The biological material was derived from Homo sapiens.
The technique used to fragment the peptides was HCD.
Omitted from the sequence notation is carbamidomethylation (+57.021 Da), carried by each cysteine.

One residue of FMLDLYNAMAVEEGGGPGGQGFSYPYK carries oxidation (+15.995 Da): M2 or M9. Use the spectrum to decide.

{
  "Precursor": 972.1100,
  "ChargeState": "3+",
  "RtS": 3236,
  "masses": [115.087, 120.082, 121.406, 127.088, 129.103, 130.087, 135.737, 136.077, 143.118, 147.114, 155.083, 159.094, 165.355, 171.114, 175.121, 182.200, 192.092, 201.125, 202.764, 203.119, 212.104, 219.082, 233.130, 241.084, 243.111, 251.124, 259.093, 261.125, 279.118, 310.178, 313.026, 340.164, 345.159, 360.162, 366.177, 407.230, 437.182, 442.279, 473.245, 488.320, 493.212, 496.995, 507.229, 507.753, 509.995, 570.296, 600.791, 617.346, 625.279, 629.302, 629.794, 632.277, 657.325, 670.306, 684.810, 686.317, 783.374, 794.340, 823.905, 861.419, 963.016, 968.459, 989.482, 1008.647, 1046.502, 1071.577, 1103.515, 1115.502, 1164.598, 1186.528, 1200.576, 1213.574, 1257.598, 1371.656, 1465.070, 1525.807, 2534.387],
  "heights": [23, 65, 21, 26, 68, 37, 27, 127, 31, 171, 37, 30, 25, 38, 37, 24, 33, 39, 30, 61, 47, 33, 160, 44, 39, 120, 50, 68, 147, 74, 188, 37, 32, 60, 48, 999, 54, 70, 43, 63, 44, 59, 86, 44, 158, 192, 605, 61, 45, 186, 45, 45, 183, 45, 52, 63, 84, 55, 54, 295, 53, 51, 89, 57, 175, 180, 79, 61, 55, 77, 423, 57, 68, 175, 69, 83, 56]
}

With the modification at M9, the peptide reads FMLDLYNAM(ox)AVEEGGGPGGQGFSYPYK. b2 at 279.118, b4 at 507.229 and b6 at 783.374 can be matched with the modification on M9, but not with it on M2.

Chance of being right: 0.99
Marked peaks: 120.082 is immonium F, 127.088 is int(GP-CO), 129.103 is y1-H2O, 130.087 is y1-NH3, 136.077 is immonium Y, 143.118 is int(AV-CO), 147.114 is y1, 155.083 is int(GP), 171.114 is int(AV), 212.104 is int(GGP), 219.082 is int(AM(ox)), 233.130 is int(YP-CO), 241.084 is int(EE-H2O), 243.111 is int(GGQ), 251.124 is a2, 259.093 is int(EE), 261.125 is int(YP), 279.118 is b2, 310.178 is y2, 340.164 is int(PGGQ), 360.162 is int(MLD), 407.230 is y3, 473.245 is int(MLDL), 507.229 is b4, 570.296 is y4, 600.791 is y11(2+), 629.302 is y12(2+), 657.325 is y5, 686.317 is y14(2+), 783.374 is b6, 861.419 is y7, 968.459 is b8, 989.482 is y8, 1046.502 is y9, 1103.515 is y10, 1115.502 is b9, 1186.528 is b10, 1200.576 is y11, 1257.598 is y12, 1371.656 is y14